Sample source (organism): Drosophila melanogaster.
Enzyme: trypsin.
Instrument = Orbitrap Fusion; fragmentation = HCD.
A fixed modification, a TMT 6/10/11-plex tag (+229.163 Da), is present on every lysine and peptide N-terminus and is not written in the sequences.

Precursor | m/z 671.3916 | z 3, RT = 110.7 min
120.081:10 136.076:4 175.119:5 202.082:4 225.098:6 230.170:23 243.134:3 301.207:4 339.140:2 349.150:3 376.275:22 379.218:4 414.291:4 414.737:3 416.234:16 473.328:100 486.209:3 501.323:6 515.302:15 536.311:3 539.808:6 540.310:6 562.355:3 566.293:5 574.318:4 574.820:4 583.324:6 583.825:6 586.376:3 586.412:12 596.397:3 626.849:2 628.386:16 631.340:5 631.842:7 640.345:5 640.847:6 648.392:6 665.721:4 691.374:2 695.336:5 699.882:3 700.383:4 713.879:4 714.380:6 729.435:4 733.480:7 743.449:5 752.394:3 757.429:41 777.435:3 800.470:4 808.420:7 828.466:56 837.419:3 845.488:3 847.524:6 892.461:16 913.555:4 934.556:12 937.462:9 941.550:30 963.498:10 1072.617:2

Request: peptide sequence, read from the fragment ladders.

The neutral mass calculated from the precursor m/z 671.3916 and charge 3+ is 2011.153 Da.

The y ions, taken from the C-terminus, build up from water plus a proton (19.018):
y1 376.275: +357.257 = K(+229.16)
y2 473.328: +97.053 = P
y3 586.412: +113.084 = L/I
y4 733.480: +147.068 = F
y5 847.524: +114.044 = N
y6 934.556: +87.032 = S
Whole peptide (MH+) minus the last y ion: 1077.60 = residues left unassigned

b series from the N-terminal end, starting value H+ (1.007):
b1 301.207: +300.200 = A with the terminal +229.16
b2 416.234: +115.027 = D
b3 515.302: +99.068 = V
b4 628.386: +113.084 = L/I
b5 757.429: +129.043 = E
b6 828.466: +71.037 = A
b7 941.550: +113.084 = L/I

Given the precursor mass, the b ion at 941.550 and the y ion at 934.556 break bonds that are 137.06 apart: H

The peptide assignment is ADVLEALHSNFLPK, for which the calculated mass is 2011.151 Da. Caveat: nothing in these steps tells L from I.

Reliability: confident, 99%
Peak labels: y1 at 376.275, y2 at 473.328, y3 at 586.412, y4 at 733.480, y5 at 847.524, y6 at 934.556, y7++ at 536.311, b1 at 301.207, b2 at 416.234, b3 at 515.302, b4 at 628.386, b5 at 757.429, b6 at 828.466, b7 at 941.550, b8++ at 539.808, b9++ at 583.324, b10++ at 640.345, b11++ at 713.879, b9-H2O++ at 574.318, b10-H2O++ at 631.340, a5 at 729.435, a6 at 800.470, a7 at 913.555, precursor-NH3+++ at 665.721, internal-SN at 202.082, internal-HS at 225.098, internal-LE at 243.134, internal-HSN at 339.140, internal-SNF at 349.150, internal-HSNF at 486.209, imm. F at 120.081, whole tag at 230.170, b8++ 13C at 540.310, b9-H2O++ 13C at 574.820, b9++ 13C at 583.825, b10-H2O++ 13C at 631.842, b10++ 13C at 640.847, b11++ 13C at 714.380